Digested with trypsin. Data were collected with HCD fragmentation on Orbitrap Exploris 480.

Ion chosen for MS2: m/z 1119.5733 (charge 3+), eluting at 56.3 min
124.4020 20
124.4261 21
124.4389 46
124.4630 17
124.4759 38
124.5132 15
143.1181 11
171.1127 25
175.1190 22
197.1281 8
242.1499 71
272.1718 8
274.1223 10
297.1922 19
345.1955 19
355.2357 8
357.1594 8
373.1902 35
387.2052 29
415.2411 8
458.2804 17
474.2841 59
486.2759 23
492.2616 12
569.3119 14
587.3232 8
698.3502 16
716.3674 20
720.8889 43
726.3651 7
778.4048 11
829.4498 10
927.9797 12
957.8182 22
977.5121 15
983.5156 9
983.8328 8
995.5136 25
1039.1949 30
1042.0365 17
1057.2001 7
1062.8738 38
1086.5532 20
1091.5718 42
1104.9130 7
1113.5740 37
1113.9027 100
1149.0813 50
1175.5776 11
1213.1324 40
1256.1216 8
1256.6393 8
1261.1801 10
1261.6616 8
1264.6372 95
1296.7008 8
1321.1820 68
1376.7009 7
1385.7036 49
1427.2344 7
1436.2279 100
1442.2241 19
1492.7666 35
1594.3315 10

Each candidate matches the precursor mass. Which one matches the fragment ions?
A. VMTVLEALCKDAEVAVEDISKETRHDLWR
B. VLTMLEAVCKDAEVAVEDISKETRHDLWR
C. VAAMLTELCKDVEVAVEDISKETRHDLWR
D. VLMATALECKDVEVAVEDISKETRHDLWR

Which one? C, VAAMLTELCKDVEVAVEDISKETRHDLWR.

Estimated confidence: near certain, 99%
Fragment matches: 175.1190 -> y1+, 474.2841 -> y3+, 726.3651 -> y5+, 983.5156 -> y7+, 492.2616 -> y7++, 720.8889 -> y11++, 778.4048 -> y12++, 927.9797 -> y15++, 977.5121 -> y16++, 1042.0365 -> y17++, 1091.5718 -> y18++, 1149.0813 -> y19++, 1213.1324 -> y20++, 1264.6372 -> y21++, 1321.1820 -> y22++, 1385.7036 -> y23++, 1436.2279 -> y24++, 1492.7666 -> y25++, 1039.1949 -> y26+++, 1062.8738 -> y27+++, 1086.5532 -> y28+++, 171.1127 -> b2+, 242.1499 -> b3+, 373.1902 -> b4+, 486.2759 -> b5+, 587.3232 -> b6+, 716.3674 -> b7+, 829.4498 -> b8+, 1175.5776 -> b11+, 1442.2241 -> b26++, 1256.1216 -> y21-NH3++, 1376.7009 -> y23-H2O++, 1427.2344 -> y24-H2O++, 569.3119 -> b6-H2O+, 698.3502 -> b7-H2O+, 1256.6393 -> b12-H2O+, 143.1181 -> a2+, 345.1955 -> a4+, 458.2804 -> a5+, 1113.5740 -> parent-H2O+++, 1113.9027 -> parent-NH3+++, 274.1223 -> int(AAM), 387.2052 -> int(AAML)